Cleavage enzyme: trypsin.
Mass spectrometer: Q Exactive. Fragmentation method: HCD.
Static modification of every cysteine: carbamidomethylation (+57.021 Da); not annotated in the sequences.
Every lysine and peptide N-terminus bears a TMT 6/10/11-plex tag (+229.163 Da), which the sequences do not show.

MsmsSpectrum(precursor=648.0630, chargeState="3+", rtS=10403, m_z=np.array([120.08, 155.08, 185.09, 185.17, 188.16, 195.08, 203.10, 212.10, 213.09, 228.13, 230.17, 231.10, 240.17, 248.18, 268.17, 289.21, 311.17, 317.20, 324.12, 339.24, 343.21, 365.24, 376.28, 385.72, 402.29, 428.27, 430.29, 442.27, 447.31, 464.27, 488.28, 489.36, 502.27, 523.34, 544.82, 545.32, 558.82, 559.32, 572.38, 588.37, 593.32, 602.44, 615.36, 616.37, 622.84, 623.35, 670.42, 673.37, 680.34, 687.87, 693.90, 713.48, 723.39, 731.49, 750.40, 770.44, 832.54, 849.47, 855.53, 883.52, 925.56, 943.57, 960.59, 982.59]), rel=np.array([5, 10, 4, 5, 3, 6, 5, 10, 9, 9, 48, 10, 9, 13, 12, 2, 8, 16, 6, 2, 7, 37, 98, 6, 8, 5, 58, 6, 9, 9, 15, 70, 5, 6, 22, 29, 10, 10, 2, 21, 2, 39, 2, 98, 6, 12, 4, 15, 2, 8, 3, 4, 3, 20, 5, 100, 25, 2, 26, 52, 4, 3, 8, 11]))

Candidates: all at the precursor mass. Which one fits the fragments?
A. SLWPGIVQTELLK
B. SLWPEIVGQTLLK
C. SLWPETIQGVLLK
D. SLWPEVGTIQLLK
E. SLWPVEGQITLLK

It's A: SLWPGIVQTELLK. Series b and y, matched ions: 12 for A, 6 for B, 6 for C, 6 for D and 6 for E.

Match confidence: secure, 99%
What each peak is: 155.08 = int PG | 203.10 = int TE-CO | 213.09 = int TE-H2O | 228.13 = int VQ | 230.17 = whole tag | 231.10 = int TE | 268.17 = int PGI | 289.21 = a1 | 317.20 = b1 | 376.28 = y1 | 402.29 = a2 | 430.29 = b2 | 442.27 = int IVQT | 489.36 = y2 | 588.37 = a3 | 602.44 = y3 | 616.37 = b3 | 713.48 = y4-H2O | 731.49 = y4 | 770.44 = b5 | 832.54 = y5 | 855.53 = a6 | 883.52 = b6 | 943.57 = y6-NH3 | 960.59 = y6 | 982.59 = b7